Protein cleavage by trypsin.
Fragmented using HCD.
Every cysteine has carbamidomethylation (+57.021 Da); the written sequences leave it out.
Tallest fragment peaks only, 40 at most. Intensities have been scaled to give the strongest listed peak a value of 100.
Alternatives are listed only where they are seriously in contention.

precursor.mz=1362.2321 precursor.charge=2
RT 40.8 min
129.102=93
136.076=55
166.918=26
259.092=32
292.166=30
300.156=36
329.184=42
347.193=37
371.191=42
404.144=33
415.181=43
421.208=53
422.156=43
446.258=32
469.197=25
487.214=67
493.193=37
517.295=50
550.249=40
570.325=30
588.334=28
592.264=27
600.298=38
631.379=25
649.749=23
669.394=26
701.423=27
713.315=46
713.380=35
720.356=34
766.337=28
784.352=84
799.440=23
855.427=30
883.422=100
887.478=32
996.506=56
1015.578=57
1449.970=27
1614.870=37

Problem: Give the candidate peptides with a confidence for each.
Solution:
1) YKEEYAVLISEAQAIKADLAAVEAK | 0.99

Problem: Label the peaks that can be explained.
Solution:
129.102 → y1-H2O+
136.076 → imm Y
259.092 → internal-EE
292.166 → b2+
300.156 → internal-ADL
329.184 → y3-H2O+
347.193 → y3+
371.191 → internal-ADLA
404.144 → internal-EEY-H2O
421.208 → b3+
422.156 → internal-EEY
446.258 → y4+
493.193 → internal-EEYA
517.295 → y5+
550.249 → b4+
570.325 → y6-H2O+
588.334 → y6+
701.423 → y7+
713.315 → b5+
766.337 → b6-H2O+
784.352 → b6+
855.427 → a7+
883.422 → b7+
887.478 → y9+
996.506 → b8+
1015.578 → y10+
1614.870 → y16+

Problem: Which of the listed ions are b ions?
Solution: b2, b3, b4, b5, b6, b7 and b8.